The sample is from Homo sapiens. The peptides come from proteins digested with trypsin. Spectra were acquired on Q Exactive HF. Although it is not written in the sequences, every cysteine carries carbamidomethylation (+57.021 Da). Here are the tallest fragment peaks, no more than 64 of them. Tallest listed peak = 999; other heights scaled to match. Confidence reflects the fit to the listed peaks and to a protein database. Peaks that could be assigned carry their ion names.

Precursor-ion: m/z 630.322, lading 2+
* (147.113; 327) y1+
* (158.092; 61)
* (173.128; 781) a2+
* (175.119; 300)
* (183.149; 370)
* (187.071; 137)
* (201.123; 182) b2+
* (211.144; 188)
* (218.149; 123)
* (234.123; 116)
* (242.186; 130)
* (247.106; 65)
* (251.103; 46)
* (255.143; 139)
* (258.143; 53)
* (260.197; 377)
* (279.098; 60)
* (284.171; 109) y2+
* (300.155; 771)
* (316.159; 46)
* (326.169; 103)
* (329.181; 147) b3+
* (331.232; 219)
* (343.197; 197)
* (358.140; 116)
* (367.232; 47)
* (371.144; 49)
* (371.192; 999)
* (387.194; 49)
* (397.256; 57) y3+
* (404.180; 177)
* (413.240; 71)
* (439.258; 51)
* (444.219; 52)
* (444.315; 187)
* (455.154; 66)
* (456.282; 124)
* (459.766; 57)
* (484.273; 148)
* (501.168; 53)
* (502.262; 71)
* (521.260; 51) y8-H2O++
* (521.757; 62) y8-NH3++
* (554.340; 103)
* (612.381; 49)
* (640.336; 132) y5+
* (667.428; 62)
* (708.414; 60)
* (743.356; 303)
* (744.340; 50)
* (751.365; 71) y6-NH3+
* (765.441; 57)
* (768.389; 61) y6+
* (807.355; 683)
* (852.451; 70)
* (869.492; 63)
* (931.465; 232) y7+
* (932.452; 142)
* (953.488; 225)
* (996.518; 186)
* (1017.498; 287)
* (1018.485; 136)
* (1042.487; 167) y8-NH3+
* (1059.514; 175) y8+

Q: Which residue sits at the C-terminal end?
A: Lysine, i.e. K.

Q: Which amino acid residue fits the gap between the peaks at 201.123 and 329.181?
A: Difference 128.058, in line with glutamine (Q) (residue mass 128.059).

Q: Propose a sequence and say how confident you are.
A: TVQYQNELHK
Confidence: 0.99

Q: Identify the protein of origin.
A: Ras-related protein Rab-22A (RAB22A, Q9UL26), residues 46 to 55.

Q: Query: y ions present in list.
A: y1, y2, y3, y5, y6, y7 and y8.